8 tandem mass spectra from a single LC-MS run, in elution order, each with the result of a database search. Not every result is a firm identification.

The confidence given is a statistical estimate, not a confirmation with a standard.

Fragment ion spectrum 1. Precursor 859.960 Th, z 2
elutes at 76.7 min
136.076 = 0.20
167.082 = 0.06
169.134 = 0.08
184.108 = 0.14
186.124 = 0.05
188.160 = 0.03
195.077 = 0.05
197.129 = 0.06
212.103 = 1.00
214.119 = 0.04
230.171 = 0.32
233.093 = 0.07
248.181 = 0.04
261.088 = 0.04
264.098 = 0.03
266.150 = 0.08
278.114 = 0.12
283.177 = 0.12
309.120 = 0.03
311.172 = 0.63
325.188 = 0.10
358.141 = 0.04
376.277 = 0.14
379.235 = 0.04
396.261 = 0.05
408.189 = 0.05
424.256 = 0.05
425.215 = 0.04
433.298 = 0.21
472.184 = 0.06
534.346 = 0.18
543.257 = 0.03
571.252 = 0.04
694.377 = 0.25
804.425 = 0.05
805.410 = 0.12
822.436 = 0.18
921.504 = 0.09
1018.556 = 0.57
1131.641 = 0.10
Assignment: YNPNVLPVQC[+57.0215]TGK[+229.1629]
Estimated confidence: very strong, 99%
Modified residues: carbamidomethylation on C10 and a TMT 6/10/11-plex tag on K13 | Calculated monoisotopic mass: 1717.9024 Da | Matched intensity: 88%
Peak assignments: immonium Y (136.076), PV-CO internal (169.134), NP-CO internal (184.108), NV-CO internal (186.124), PV internal (197.129), NP internal (212.103), NV internal (214.119), cleaved tag (230.171), b2-NH3 (261.088), b2 (278.114), PNV internal (311.172), PVQ internal (325.188), b3-NH3 (358.141), y1 (376.277), PNVL internal (424.256), NPNV internal (425.215), y2 (433.298), b4-NH3 (472.184), y3 (534.346), b5-NH3 (571.252), y4 (694.377), y5-H2O (804.425), y5-NH3 (805.410), y5 (822.436), y6 (921.504), y7 (1018.556), y8 (1131.641)

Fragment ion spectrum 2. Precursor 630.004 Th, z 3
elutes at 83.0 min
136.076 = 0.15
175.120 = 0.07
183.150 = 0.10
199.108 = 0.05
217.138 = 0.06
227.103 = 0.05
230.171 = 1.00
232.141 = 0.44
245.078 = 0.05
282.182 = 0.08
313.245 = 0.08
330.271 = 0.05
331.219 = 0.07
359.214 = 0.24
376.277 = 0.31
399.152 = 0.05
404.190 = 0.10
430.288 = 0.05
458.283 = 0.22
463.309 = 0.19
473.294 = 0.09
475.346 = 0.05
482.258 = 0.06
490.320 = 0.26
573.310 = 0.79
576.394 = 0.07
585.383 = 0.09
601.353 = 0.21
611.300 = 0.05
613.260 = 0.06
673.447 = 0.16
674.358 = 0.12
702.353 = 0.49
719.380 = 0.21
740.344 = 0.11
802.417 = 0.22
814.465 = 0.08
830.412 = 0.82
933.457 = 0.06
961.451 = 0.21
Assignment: [+229.1629]-EVDEQMLNVQ[-17.0265]NK[+229.1629]
Estimated confidence: weak, 50%
Runners-up: [+229.1629]-EVDEQMLN[-17.0265]VQNK[+229.1629] - very weak, 20%; something else - very weak, 30%
The site of the modification is ambiguous.
Peak assignments, assuming the first: cleaved tag (230.171), DE internal (245.078), a1 (331.219), b1 (359.214), y1 (376.277), a2 (430.288), b2 (458.283), y2-NH3 (473.294), y2 (490.320), b3 (573.310), y3 (601.353), a4 (674.358), b4 (702.353), a5 (802.417), y5 (814.465), b5 (830.412), a6 (933.457), b6 (961.451)

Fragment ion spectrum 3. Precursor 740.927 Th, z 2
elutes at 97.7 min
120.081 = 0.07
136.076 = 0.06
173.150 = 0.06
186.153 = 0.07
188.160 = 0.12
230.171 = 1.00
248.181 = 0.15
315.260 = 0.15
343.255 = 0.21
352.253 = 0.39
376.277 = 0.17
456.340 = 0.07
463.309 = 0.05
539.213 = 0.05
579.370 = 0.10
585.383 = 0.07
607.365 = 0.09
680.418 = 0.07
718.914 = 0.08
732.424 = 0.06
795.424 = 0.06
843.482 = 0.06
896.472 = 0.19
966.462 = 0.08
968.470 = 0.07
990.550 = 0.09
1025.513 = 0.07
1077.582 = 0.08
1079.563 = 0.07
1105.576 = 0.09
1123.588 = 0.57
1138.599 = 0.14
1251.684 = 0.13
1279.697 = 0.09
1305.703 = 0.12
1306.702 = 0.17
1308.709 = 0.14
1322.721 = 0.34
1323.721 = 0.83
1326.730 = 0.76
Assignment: no confident match

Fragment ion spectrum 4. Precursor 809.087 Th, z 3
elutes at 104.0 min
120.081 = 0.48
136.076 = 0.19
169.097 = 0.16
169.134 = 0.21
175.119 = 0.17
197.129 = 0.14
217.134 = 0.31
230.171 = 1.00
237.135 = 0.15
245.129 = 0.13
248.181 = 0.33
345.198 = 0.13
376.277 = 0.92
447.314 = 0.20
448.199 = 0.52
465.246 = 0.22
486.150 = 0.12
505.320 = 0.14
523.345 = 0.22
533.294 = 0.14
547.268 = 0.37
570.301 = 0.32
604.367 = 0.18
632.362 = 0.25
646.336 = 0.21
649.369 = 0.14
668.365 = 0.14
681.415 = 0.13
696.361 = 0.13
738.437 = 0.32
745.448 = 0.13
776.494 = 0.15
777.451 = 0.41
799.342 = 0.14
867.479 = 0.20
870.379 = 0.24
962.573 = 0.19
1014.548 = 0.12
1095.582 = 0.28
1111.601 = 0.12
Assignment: YFHVVIAGPQDSPFEGGTFK[+229.1629]
Estimated confidence: very strong, 99%
Modified residues: a TMT 6/10/11-plex tag on K20 | Calculated monoisotopic mass: 2424.2317 Da | Matched intensity: 54%
Peak assignments: immonium F (120.081), immonium Y (136.076), PF-CO internal (217.134), cleaved tag (230.171), HV internal (237.135), PF internal (245.129), y1 (376.277), b3 (448.199), y2 (523.345), b4 (547.268), b5 (646.336), y4 (681.415), y5 (738.437), y6 (867.479), y7 (1014.548), y8 (1111.601)

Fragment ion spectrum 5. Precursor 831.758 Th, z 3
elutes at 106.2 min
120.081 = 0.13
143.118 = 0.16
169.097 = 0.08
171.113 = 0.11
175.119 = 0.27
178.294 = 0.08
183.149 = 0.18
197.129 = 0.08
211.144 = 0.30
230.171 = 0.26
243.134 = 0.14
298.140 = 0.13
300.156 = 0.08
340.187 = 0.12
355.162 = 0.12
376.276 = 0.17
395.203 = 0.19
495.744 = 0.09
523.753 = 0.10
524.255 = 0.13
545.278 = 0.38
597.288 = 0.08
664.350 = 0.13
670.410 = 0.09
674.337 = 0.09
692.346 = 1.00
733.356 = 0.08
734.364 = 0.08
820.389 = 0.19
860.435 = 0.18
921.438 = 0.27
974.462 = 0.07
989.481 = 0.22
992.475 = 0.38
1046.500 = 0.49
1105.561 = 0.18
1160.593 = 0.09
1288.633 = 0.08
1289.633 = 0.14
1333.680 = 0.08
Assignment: [+229.1629]-DAEFPAEGLEVLATSSQQSQR via the M+1 peak
Estimated confidence: very strong, 99%
Modified residues: a TMT 6/10/11-plex tag on the N-terminus | Calculated monoisotopic mass: 2491.2394 Da | Matched intensity: 77%
Peak assignments: immonium F (120.081), GL-CO internal (143.118), PA internal (169.097), GL internal (171.113), y1 (175.119), cleaved tag (230.171), LE internal (243.134), PAE internal (298.140), EGL internal (300.156), PAEG internal (355.162), b3 (545.278), PAEGLE internal (597.288), a4 (664.350), b4-H2O (674.337), b4 (692.346), y6 (733.356), y6 13C (734.364), y7 (820.389), b6 (860.435), y8 (921.438), y9-H2O (974.462), b7 (989.481), y9 (992.475), b8 (1046.500), y10 (1105.561), b10 (1288.633), b10 13C (1289.633), y12 (1333.680)

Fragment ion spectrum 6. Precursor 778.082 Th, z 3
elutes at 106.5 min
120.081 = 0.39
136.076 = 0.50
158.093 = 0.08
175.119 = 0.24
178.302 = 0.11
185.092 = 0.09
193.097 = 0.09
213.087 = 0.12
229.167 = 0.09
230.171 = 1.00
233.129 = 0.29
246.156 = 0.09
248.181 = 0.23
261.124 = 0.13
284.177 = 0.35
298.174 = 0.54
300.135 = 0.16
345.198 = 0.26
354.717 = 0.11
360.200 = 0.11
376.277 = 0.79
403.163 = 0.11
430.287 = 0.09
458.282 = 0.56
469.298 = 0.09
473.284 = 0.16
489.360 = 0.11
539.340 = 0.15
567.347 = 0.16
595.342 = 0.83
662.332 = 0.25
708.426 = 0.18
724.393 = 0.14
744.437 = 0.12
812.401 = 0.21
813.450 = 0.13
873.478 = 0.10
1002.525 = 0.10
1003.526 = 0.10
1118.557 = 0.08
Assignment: [+229.1629]-DLHIISTGFDEESAILGAGR via the M+2 peak
Estimated confidence: very strong, 99%
Modified residues: a TMT 6/10/11-plex tag on the N-terminus | Calculated monoisotopic mass: 2329.2117 Da | Matched intensity: 54%
Peak assignments: immonium F (120.081), y1-NH3 (158.093), y1 (175.119), cleaved tag (230.171), b3(2+) (298.174), b1 (345.198), b4(2+) (354.717), y4 (360.200), a2 (430.287), b2 (458.282), y5 (473.284), a3 (567.347), b3 (595.342), b4 (708.426), y8 (744.437), y9 (873.478), y10 (1002.525), y10 13C (1003.526)

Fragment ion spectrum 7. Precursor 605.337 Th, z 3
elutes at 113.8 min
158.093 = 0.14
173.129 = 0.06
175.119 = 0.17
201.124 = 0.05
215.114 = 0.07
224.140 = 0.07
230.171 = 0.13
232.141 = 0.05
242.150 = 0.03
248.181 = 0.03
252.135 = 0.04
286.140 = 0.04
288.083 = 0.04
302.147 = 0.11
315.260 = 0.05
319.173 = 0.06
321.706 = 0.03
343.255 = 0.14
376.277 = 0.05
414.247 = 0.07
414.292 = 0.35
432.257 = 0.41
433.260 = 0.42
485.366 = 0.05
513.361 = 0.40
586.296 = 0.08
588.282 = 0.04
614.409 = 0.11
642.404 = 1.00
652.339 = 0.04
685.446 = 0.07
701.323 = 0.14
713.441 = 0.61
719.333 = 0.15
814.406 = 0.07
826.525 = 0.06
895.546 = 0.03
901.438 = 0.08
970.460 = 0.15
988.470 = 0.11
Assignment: [+229.1629]-LAVEALSSLDGD[-18.0106]LSGR
Estimated confidence: moderate, 75%
Runners-up: [+229.1629]-LAVEALSSLD[-18.0106]GDLSGR - very weak, 10%; something else - very weak, 15%
The site of the modification is ambiguous.
Peak assignments, assuming the first: y1-NH3 (158.093), LS-CO internal (173.129), y1 (175.119), LS internal (201.124), y2-NH3 (215.114), cleaved tag (230.171), y2 (232.141), LDG internal (286.140), y3-NH3 (302.147), a1 (315.260), y3 (319.173), b1 (343.255), y4-H2O (414.247), b2 (414.292), y4 (432.257), a3 (485.366), b3 (513.361), y6 (586.296), a4 (614.409), b4 (642.404), a5 (685.446), y7 (701.323), b5 (713.441), y8 (814.406), b6 (826.525), b7-H2O (895.546), y9 (901.438), y10-H2O (970.460), y10 (988.470)

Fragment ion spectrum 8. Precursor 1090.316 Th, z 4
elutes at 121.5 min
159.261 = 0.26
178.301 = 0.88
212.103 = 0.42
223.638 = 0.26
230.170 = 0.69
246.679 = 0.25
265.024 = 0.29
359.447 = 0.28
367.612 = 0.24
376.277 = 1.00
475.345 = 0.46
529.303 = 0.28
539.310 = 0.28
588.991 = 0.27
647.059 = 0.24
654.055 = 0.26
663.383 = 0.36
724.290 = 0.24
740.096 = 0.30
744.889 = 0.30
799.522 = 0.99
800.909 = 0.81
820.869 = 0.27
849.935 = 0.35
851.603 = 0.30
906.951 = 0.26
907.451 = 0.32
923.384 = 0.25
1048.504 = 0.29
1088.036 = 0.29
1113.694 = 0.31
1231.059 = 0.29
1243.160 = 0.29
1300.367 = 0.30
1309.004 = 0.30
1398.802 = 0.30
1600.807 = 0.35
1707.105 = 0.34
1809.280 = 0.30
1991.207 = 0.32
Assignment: [+229.1629]-QTRPVQSWLC[+57.0215]DPDAMEQGDTPLTM[+15.9949]LQSQVPNIVK[+229.1629] via the M+1 peak
Estimated confidence: very weak, 25%
Runners-up: [+229.1629]-QTRPVQSWLC[+57.0215]DPDAM[+15.9949]EQGDTPLTMLQSQVPNIVK[+229.1629] via the M+1 peak - very weak, 25%; [+229.1629]-QTRPVQSWLC[+57.0215]DPDAMEQGDTP[+15.9949]LTMLQSQVPNIVK[+229.1629] via the M+1 peak - very weak, 5%; something else - weak, 45%
The site of the modification is ambiguous.
Peak assignments, assuming the first: cleaved tag (230.170), y1 (376.277), y2 (475.345), b9(2+) (663.383), y5 (799.522), b11(2+) (800.909), b13(2+) (906.951), b13(2+) 13C (907.451), y8 (1113.694), b11 (1600.807)

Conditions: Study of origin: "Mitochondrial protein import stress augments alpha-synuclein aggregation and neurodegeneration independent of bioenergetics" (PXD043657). Origin (species): Mus musculus. Triton X-100 insoluble spinal cord fraction, EasyPep trypsin/Lys-C digestion, TMT labelling, pooled, high-pH reversed-phase fractionation into 8 fractions, 135 min nanoLC gradient, Orbitrap Fusion Lumos, MS2 at 50k resolution. The protease here was trypsin. The data come from Orbitrap Fusion Lumos.